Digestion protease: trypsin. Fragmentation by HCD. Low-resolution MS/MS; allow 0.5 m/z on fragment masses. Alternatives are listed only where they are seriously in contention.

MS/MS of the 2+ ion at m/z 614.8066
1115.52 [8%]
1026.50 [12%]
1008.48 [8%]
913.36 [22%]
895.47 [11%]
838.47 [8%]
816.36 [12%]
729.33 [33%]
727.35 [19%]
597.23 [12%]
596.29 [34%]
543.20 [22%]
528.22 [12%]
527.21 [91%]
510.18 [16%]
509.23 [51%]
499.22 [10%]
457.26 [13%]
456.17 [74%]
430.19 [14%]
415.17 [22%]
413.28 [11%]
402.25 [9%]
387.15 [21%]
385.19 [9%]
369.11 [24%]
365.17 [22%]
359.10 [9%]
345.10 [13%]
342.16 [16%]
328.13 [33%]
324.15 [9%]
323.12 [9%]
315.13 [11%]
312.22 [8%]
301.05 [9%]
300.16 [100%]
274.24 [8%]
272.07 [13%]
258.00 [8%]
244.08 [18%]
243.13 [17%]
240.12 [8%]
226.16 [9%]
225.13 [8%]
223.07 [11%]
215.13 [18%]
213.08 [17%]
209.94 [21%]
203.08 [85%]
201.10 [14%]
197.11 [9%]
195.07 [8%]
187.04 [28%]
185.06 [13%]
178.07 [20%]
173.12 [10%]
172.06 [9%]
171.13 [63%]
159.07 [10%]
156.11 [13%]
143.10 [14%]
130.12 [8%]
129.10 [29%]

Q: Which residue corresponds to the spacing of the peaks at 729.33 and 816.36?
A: The difference is 87.03, which corresponds to serine (S), residue mass 87.03.

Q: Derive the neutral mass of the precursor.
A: A neutral mass of 1227.599 Da follows from (m/z − 1.00728) × 2.

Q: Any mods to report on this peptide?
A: Negative.

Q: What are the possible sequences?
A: IGELSPDDKAPS, probability 99%

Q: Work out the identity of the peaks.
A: a2 143.10, b2 171.13, y2-18 185.06, y2 203.08, a3 272.07, y3 274.24, b3 300.16, y7^2+ 365.17, a4 or y4-17 385.19, y4 402.25, b4 413.28, y5-18 499.22, y7 729.33, y8 816.36, b10-18 1008.48, b10 1026.50, y11 1115.52

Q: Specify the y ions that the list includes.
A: y2, y3, y4, y7, y8 and y11.

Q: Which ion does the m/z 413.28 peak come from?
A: m/z: 413.28 | Ion: b4 | Description: the first 4 residues (IGEL), charge 1+